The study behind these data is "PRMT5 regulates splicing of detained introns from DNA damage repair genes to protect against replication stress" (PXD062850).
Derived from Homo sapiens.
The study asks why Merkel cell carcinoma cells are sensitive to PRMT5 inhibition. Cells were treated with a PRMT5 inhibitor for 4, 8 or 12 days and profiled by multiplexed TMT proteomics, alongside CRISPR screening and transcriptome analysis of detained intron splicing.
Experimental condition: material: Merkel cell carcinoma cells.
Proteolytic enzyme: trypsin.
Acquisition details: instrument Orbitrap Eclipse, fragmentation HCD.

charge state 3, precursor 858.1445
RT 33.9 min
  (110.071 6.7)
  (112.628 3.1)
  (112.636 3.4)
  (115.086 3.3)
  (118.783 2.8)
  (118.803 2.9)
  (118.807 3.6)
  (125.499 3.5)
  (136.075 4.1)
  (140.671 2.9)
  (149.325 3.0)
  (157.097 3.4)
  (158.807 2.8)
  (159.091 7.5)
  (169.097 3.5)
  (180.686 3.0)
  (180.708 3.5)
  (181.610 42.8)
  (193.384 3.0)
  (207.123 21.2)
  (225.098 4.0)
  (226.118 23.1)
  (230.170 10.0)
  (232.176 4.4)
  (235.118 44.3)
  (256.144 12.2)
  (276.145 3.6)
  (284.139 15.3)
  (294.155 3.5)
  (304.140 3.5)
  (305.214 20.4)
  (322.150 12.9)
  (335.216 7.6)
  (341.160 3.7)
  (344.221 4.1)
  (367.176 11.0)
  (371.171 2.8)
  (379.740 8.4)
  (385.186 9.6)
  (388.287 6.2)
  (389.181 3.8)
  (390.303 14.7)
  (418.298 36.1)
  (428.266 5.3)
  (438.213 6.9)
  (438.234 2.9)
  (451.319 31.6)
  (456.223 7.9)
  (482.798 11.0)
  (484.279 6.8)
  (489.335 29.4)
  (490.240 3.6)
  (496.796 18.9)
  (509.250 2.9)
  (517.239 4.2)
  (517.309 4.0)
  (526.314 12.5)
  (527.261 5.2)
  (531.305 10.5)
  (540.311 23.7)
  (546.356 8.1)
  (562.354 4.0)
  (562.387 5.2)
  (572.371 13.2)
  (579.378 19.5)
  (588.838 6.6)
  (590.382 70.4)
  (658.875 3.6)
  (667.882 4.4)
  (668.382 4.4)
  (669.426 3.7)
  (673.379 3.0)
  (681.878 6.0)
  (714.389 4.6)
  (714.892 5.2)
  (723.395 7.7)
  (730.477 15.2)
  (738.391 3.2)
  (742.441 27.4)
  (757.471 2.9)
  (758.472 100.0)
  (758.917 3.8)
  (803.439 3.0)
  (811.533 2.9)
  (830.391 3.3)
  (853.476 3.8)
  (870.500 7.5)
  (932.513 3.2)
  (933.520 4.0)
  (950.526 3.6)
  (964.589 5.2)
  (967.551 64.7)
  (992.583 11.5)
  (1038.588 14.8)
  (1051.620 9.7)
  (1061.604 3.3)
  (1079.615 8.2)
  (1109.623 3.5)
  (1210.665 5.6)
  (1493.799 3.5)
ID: (tmtpro)-IATPAPHSPWTAAPQYQK(tmtpro)
Assignment confidence: very strong
Modifications: a TMTpro tag on the N-terminus and a TMTpro tag on K18; Mass error: +0.8 ppm; Intensity explained: 78%; Bonds covered: 15 of 17; Protein: N-acetylglucosamine-6-sulfatase (GNS, P15586); Residues: 229-246; Order not shown by the fragments: P4-A5, P6-H7
Peaks accounted for: 451.319 (y1); 579.378 (y2); 742.441 (y3); 870.500 (y4); 967.551 (y5); 484.279 (y5(2+)); 1038.588 (y6); 1109.623 (y7); 1210.665 (y8); 1493.799 (y10); 418.298 (b1); 489.335 (b2); 590.382 (b3); 758.472 (b5); 992.583 (b7); 496.796 (b7(2+)); 1079.615 (b8); 540.311 (b8(2+)); 588.838 (b9(2+)); 681.878 (b10(2+)); 803.439 (b13(2+)); 562.354 (y2-NH3); 853.476 (y4-NH3); 950.526 (y5-NH3); 572.371 (b3-H2O); 669.426 (b4-H2O); 1061.604 (b8-H2O); 531.305 (b8-H2O(2+)); 723.395 (b11-H2O(2+)); 758.917 (b12-H2O(2+)); 390.303 (a1); 562.387 (a3); 730.477 (a5); 964.589 (a7); 1051.620 (a8); 169.097 (internal-PA); 207.123 (internal-PH-CO); 225.098 (internal-HS); 226.118 (internal-PQ); 235.118 (internal-PH); 256.144 (internal-PW-CO); 284.139 (internal-PW); 304.140 (internal-PHS-H2O); 322.150 (internal-PHS); 367.176 (internal-PWT-H2O); 371.171 (internal-SPW); 385.186 (internal-PWT); 389.181 (internal-PQY); 456.223 (internal-PWTA); 490.240 (internal-PAPHS); 517.239 (internal-PQYQ); 527.261 (internal-PWTAA); 110.071 (imm H); 136.075 (imm Y); 159.091 (imm W); 305.214 (intact tag)